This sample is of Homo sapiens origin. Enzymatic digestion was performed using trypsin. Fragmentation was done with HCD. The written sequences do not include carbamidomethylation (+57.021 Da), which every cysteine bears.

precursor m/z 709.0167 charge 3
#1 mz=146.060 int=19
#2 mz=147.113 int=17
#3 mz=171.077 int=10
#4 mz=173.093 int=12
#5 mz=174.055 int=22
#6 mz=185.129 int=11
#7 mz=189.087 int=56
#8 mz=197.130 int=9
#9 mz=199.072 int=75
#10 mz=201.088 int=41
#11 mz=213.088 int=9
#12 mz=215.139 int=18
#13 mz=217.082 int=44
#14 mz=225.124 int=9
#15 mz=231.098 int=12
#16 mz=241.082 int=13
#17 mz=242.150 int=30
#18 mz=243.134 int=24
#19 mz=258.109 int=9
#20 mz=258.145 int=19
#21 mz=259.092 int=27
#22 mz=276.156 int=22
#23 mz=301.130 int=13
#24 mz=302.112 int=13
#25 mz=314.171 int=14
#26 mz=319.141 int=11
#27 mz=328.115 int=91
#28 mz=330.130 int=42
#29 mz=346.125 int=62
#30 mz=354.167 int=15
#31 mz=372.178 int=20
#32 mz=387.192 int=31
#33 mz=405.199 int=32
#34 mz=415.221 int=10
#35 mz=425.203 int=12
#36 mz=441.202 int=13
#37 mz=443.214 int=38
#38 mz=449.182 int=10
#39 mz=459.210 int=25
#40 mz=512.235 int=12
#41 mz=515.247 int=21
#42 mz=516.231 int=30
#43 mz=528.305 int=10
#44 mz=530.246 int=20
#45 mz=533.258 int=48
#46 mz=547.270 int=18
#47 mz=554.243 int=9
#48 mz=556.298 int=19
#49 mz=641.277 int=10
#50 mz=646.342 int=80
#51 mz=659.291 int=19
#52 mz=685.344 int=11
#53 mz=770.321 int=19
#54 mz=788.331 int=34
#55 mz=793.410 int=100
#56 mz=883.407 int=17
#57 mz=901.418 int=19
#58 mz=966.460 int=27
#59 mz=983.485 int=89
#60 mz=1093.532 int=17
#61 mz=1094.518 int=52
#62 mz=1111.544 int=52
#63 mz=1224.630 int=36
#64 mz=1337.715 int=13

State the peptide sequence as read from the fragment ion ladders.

Precursor m/z = 709.0167, charge = 3+, neutral mass = 2124.028 Da.

y ladder as read from the C-terminus, with water plus a proton (19.018) as the base:
y1 147.113: +128.095 = K
y2 276.156: +129.043 = E
y3 405.199: +129.043 = E
y4 533.258: +128.059 = Q
y5 646.342: +113.084 = L/I
y6 793.410: +147.068 = F
y7 983.485: +190.075 = W(+3.99)
y8 1111.544: +128.059 = Q
y9 1224.630: +113.086 = L/I
y10 1337.715: +113.085 = L/I
From: last y ion; to: whole peptide (MH+); difference: 787.32 = an open gap

Reading the b ions from the N-terminus, with a proton (1.007) as the start:
b2 217.082: +216.075 = tentatively D + T, or E + S, order unknown
b3 346.125: +129.043 = E
b4 459.210: +113.085 = L/I
b5 530.246: +71.036 = A
b6 659.291: +129.045 = E
b7 788.331: +129.040 = E
b8 901.418: +113.087 = L/I

From these steps alone: <gap 216.075>ELAEELLQW[Trp->Kynurenin]FLQEEK. Read L as L or I.

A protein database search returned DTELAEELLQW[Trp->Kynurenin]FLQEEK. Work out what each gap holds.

216.075: DT, 216.075 by calculation
Calculated mass 2124.026 Da; observed 2124.028 Da.

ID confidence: fairly confident
Assignments: {"147.11": "y1", "276.16": "y2", "405.20": "y3", "533.26": "y4", "646.34": "y5", "793.41": "y6", "983.49": "y7", "1111.54": "y8", "1224.63": "y9", "1337.72": "y10", "217.08": "b2", "346.13": "b3", "459.21": "b4", "530.25": "b5", "659.29": "b6", "788.33": "b7", "901.42": "b8", "258.15": "y2-H2O", "387.19": "y3-H2O", "515.25": "y4-H2O", "516.23": "y4-NH3", "966.46": "y7-NH3", "1093.53": "y8-H2O", "1094.52": "y8-NH3", "547.27": "y8-H2O²⁺", "199.07": "b2-H2O", "328.12": "b3-H2O", "441.20": "b4-H2O", "512.24": "b5-H2O", "641.28": "b6-H2O", "770.32": "b7-H2O", "883.41": "b8-H2O", "189.09": "a2", "173.09": "internal-AE-CO", "185.13": "internal-LA", "201.09": "internal-AE", "213.09": "internal-TE-H2O", "215.14": "internal-EL-CO", "225.12": "internal-EL-H2O", "231.10": "internal-TE", "241.08": "internal-EE-H2O", "242.15": "internal-LQ", "243.13": "internal-EL", "258.11": "internal-QE", "259.09": "internal-EE", "314.17": "internal-ELA", "319.14": "internal-QW[Trp->Kynurenin]", "330.13": "internal-AEE", "354.17": "internal-EEL-H2O", "372.18": "internal-EEL", "415.22": "internal-TELA", "443.21": "internal-ELAE"}